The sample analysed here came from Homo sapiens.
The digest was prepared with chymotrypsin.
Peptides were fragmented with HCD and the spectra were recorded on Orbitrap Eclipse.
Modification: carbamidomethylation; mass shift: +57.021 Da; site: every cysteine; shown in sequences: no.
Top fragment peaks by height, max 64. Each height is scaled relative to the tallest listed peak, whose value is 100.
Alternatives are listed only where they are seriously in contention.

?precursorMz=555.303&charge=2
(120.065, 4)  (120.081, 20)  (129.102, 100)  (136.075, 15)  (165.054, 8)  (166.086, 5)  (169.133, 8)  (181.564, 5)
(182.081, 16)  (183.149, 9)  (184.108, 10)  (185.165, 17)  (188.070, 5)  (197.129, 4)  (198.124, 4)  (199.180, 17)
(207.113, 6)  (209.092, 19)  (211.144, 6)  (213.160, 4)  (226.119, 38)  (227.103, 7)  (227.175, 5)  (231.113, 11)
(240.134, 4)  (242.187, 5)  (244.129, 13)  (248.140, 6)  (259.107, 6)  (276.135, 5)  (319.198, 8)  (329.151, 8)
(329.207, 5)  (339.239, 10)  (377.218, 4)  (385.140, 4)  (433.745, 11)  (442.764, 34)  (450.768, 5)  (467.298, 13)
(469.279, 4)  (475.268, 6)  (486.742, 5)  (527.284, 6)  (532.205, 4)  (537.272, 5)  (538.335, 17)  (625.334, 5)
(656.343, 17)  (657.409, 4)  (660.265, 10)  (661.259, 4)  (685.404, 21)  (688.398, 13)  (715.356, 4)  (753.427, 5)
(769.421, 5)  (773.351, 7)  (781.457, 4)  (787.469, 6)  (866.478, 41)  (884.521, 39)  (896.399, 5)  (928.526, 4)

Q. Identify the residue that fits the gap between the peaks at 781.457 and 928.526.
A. Subtraction gives 147.069, which matches the residue mass of phenylalanine (F) (147.068).

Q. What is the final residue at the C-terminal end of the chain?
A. Y, that is, tyrosine.

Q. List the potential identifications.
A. DKPIKQAFY - 99%

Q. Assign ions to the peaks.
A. immonium F (120.081); immonium Y (136.075); y1 (182.081); b2-18 (226.119); b2-17 (227.103); b2 (244.129); y2 (329.151); int KPI (339.239); y7^2+ (433.745); int PIKQ (467.298); int KQAF (475.268); int PIKQA (538.335); y5 (656.343); int PIKQAF (685.404); y6 (769.421); b7 (781.457); y7 (866.478); b8 (928.526)